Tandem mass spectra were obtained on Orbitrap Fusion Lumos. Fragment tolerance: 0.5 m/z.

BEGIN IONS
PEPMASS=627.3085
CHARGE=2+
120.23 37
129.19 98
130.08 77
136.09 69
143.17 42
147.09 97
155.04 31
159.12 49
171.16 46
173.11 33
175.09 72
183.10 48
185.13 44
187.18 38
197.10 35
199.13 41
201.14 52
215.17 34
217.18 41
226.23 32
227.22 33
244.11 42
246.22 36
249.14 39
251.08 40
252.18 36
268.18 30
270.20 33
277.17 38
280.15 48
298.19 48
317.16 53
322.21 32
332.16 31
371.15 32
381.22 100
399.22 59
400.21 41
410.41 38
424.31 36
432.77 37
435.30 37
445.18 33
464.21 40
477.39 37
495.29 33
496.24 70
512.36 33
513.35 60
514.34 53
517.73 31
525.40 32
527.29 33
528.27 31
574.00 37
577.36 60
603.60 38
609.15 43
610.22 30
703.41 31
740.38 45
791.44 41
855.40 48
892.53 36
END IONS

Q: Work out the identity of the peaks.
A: 147.09 [y(1)+], 246.22 [y(2)+], 317.16 [y(3)+], 464.21 [y(4)+], 577.36 [y(5)+], 740.38 [y(6)+], 855.40 [y(7)+], 199.13 [b(2)+], 298.19 [b(3)+], 399.22 [b(4)+], 280.15 [b(3)-H2O+], 381.22 [b(4)-H2O+], 171.16 [a(2)+], 270.20 [a(3)+], 136.09 [immonium Y]

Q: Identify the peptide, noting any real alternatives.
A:
1. [-17.0265]-QSVTDYLM[+15.9949]AVK | 0.99

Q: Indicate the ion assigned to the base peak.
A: The ion observed at m/z 381.22 is b(4)-H2O+. It represents the first 4 residues (QSVT), charge 1+ after loss of water.

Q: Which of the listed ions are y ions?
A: y1, y2, y3, y4, y5, y6 and y7.

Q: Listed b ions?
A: b2, b3 and b4.

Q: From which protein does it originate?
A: Phosphatidylinositol-3-phosphate phosphatase MTMR7 (Mtmr7, Q9Z2C9), residues 515 to 525.